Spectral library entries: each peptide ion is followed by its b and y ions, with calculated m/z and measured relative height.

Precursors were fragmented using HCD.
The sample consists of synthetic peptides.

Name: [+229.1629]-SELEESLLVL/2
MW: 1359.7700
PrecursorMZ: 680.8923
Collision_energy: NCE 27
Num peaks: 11
132.102 3 y1
231.170 40 y2
344.254 3 y3
446.245 2 b2
559.329 5 b3
688.371 8 b4
817.414 10 b5
904.446 44 b6
1017.530 100 b7
1130.614 61 b8
1229.683 2 b9

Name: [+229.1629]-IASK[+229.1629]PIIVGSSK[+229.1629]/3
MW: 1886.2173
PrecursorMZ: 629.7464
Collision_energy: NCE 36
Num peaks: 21
343.254 24 b1
376.276 22 y1
414.291 13 b2
429.794 56 b4²⁺
463.308 12 y2
478.321 3 b5²⁺
501.323 11 b3
534.863 89 b6²⁺
550.340 21 y3
591.405 100 b7²⁺
607.361 62 y4
640.939 46 b8²⁺
669.450 11 b9²⁺
693.958 11 y9²⁺
706.430 57 y5
712.966 9 b10²⁺
737.474 11 y10²⁺
772.992 44 y11²⁺
819.514 30 y6
858.581 9 b4
1029.651 47 y8

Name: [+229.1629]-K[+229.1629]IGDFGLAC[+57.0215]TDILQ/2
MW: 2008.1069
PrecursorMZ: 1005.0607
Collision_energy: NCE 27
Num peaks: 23
147.076 7 y1
260.160 14 y2
373.245 1 y3
587.428 4 b1
589.319 1 y5
595.371 4 b7²⁺
630.889 5 b8²⁺
700.512 3 b2
710.905 7 b9²⁺
749.350 2 y6
761.429 6 b10²⁺
818.942 100 b11²⁺
820.387 1 y7
872.561 15 b4
875.484 81 b12²⁺
932.026 63 b13²⁺
1019.629 2 b5
1076.651 1 b6
1137.561 3 y10
1189.734 4 b7
1260.772 5 b8
1420.802 1 b9
1636.877 1 b11

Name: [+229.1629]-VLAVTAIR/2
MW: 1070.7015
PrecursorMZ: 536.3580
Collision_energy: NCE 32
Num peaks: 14
175.119 100 y1
288.203 3 y2
329.239 52 b1
359.240 5 y3
442.323 21 b2
460.288 6 y4
513.360 30 b3
559.356 11 y5
612.428 34 b4
630.393 28 y6
713.476 38 b5
743.477 89 y7
784.513 77 b6
897.597 37 b7

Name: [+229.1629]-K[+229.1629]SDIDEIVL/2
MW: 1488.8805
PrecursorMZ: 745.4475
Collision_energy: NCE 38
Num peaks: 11
231.170 4 y2
451.789 2 b4²⁺
509.303 59 b5²⁺
573.824 100 b6²⁺
587.428 1 b1
630.366 26 b7²⁺
679.900 5 b8²⁺
789.487 2 b3
1017.598 3 b5
1146.641 6 b6
1259.725 1 b7

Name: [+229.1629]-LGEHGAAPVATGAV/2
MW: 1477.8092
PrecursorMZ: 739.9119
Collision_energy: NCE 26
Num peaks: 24
118.086 1 y1
189.123 3 y2
246.145 3 y3
343.254 1 b1
347.193 8 y4
418.230 8 y5
433.240 30 b7²⁺
481.766 11 b8²⁺
517.298 14 y6
529.318 3 b3
531.301 49 b9²⁺
566.819 64 b10²⁺
614.351 24 y7
617.343 37 b11²⁺
645.854 68 b12²⁺
666.377 7 b4
681.372 100 b13²⁺
685.388 4 y8
723.399 2 b5
794.436 12 b6
813.446 1 y10
865.473 42 b7
1061.594 11 b9
1132.631 9 b10